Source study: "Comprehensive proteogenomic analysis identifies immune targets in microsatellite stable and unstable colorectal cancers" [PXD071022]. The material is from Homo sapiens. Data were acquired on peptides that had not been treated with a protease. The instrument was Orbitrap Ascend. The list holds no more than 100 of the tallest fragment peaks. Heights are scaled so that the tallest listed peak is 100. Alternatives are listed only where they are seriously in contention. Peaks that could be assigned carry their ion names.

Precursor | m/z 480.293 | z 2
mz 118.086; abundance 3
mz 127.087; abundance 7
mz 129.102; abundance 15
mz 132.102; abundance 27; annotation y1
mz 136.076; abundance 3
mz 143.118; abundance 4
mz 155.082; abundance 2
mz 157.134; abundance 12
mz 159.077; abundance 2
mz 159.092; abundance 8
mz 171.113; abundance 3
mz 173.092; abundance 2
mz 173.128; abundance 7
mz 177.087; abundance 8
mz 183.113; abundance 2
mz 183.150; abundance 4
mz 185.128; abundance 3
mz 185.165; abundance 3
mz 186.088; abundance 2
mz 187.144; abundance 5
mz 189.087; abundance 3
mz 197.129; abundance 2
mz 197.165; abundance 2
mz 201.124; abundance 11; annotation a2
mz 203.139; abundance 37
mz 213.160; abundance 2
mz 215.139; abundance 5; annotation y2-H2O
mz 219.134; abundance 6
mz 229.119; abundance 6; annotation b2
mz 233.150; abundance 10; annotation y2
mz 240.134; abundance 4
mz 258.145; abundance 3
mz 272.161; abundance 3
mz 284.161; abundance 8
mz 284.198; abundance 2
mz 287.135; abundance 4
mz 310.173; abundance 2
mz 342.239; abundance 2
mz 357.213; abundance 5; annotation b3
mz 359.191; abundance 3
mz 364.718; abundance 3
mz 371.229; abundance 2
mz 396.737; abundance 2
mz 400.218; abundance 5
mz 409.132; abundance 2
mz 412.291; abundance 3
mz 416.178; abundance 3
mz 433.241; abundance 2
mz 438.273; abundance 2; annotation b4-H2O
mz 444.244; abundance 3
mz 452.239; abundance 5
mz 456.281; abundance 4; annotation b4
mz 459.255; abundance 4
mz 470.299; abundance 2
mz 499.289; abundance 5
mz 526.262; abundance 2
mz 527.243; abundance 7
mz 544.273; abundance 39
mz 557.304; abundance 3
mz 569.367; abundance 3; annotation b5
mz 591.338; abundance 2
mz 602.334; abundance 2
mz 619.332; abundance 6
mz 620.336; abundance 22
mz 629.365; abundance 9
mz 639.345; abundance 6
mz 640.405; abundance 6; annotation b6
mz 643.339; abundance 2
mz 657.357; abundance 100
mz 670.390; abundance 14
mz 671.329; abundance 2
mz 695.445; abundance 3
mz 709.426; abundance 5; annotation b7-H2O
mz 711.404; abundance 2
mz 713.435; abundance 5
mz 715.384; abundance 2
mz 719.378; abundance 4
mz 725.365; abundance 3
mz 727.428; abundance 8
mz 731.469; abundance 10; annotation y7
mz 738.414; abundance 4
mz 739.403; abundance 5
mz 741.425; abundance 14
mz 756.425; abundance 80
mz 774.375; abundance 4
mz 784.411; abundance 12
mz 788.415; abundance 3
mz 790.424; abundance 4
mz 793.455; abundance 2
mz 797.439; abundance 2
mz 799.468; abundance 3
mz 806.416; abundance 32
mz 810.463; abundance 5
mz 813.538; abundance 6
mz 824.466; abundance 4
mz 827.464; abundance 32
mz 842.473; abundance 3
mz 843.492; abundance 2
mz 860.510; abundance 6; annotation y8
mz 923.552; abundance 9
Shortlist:
  VEKVLASTI - highly likely
Chemical formula: C43H78N10O14
Matched intensity: 13%
Backbone bonds with an ion: 8 of 8
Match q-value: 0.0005
Source protein: Regulation of nuclear pre-mRNA domain-containing protein 2 (RPRD2, Q5VT52)
Taxon: Homo sapiens
Order not shown by the fragments: none
Probable second peptide in the scan: KETGQIVAI [z=2] - y2 203.139, b2 258.145, b3 359.191, b5 544.273, b6 657.357, b7 756.425, b8 827.464